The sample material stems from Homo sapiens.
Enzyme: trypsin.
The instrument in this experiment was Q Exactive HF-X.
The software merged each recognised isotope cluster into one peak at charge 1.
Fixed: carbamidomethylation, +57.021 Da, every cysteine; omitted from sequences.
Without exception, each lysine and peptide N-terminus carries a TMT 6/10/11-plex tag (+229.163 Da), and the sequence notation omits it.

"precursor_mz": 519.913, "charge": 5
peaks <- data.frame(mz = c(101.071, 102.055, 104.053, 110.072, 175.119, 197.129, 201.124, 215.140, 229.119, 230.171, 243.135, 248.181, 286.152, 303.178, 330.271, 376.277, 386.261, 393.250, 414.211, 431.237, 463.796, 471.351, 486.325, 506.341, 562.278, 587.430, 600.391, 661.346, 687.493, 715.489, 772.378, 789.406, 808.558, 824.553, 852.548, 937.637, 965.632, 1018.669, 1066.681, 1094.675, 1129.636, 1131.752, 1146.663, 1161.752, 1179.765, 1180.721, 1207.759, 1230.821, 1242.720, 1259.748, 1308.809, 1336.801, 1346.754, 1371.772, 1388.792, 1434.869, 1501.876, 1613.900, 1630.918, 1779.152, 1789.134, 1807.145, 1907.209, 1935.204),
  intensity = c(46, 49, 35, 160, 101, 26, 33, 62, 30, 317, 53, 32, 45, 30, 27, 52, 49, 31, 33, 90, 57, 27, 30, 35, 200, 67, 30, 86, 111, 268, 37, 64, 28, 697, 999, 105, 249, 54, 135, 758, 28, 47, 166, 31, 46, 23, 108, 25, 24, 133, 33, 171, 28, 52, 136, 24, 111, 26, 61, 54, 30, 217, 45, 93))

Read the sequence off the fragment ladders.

The precursor sits at m/z 519.913 with charge 5+, so the neutral mass is 2594.529 Da.

The y series is read from the C-terminus and starts from water plus a proton (19.018):
y1 175.119: +156.101 = R
y2 303.178: +128.059 = Q
y3 431.237: +128.059 = Q
y4 562.278: +131.041 = M
y5 661.346: +99.068 = V
y6 789.406: +128.060 = Q
y7 1146.663: +357.257 = K(+229.16)
y8 1259.748: +113.085 = L/I
y9 1388.792: +129.044 = E
y10 1501.876: +113.084 = L/I
y11 1630.918: +129.042 = E
End of the y ladder to MH+: 964.62 = unidentified residues

b ions read from the N-terminal end; the starting point is a proton (1.007):
b1 587.430: +586.423 = K(+229.16) with the terminal +229.16
b2 715.489: +128.059 = Q
b3 852.548: +137.059 = H
b4 965.632: +113.084 = L/I
b5 1094.675: +129.043 = E
b6 1207.759: +113.084 = L/I
b7 1336.801: +129.042 = E
b9 1807.145: +470.344 = a gap that fits K(+229.16) + L/I (order open)
b10 1935.204: +128.059 = Q

Record: peptide KQHLEIELKQVMQQR, matched; mass 2594.530 Da, calculated. The mass differences alone cannot distinguish L from I.

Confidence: very high, 99%
Annotation:
Q immonium 101.071
E immonium 102.055
M immonium 104.053
H immonium 110.072
y_1 175.119
LE-CO internal 215.140
whole tag 230.171
LE internal 243.135
y_2-NH3 286.152
y_2 303.178
y_3-NH3 414.211
y_3 431.237
LK internal 471.351
KQ internal 486.325
y_4 562.278
b_1 587.430
ELK internal 600.391
y_5 661.346
a_2 687.493
b_2 715.489
y_6-NH3 772.378
y_6 789.406
a_3 824.553
b_3 852.548
a_4 937.637
b_4 965.632
a_5 1066.681
b_5 1094.675
y_7-NH3 1129.636
y_7 1146.663
a_6 1179.765
b_6 1207.759
y_8-NH3 1242.720
y_8 1259.748
a_7 1308.809
b_7 1336.801
y_9-NH3 1371.772
y_9 1388.792
y_10 1501.876
y_11-NH3 1613.900
y_11 1630.918
a_9 1779.152
b_9-H2O 1789.134
b_9 1807.145
a_10 1907.209
b_10 1935.204